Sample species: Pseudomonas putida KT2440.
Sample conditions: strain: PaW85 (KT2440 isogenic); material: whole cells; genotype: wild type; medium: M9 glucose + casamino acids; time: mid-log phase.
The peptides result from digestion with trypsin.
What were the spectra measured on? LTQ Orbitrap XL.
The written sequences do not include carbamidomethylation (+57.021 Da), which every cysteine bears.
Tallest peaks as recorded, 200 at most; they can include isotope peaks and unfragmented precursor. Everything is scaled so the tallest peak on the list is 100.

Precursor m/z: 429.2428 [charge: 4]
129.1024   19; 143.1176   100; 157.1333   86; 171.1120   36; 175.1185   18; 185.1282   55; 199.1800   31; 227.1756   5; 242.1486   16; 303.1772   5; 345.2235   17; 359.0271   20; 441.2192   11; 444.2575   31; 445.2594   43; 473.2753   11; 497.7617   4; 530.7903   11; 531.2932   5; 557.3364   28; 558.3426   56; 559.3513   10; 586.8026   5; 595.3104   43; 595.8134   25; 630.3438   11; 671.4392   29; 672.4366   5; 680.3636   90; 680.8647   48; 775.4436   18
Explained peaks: 175.1185 -> y(1) +R, 303.1772 -> y(2) +Q, 775.4436 -> y(6), 473.2753 -> y(8)(2+) +AV, 530.7903 -> y(9)(2+) +D, 595.3104 -> y(10)(2+) +E, 680.3636 -> y(12)(2+) +GI, 171.1120 -> b(2) +AV, 242.1486 -> b(3) +A, 586.8026 -> y(10)-17(2+), 143.1176 -> a(2), 157.1333 -> int AL-28, 185.1282 -> int AL, 531.2932 -> y(9)(2+) M+1, 595.8134 -> y(10)(2+) M+1, 680.8647 -> y(12)(2+) M+1
Possible peptides:
- AVALGIEDAVSKKEQR: 0.99
Mods: none
Calculated monoisotopic mass: 1712.9421 Da
Cleavages seen: 9 of 15
Protein: Peptidyl-prolyl cis-trans isomerase (fklB-II, Q88M60)
Residues: 60-75
Organism: Pseudomonas putida
Neutral mass: 1712.942 Da
Residues whose order the peaks leave open: A1-V2, G5-I6, A9-V10, S11-E14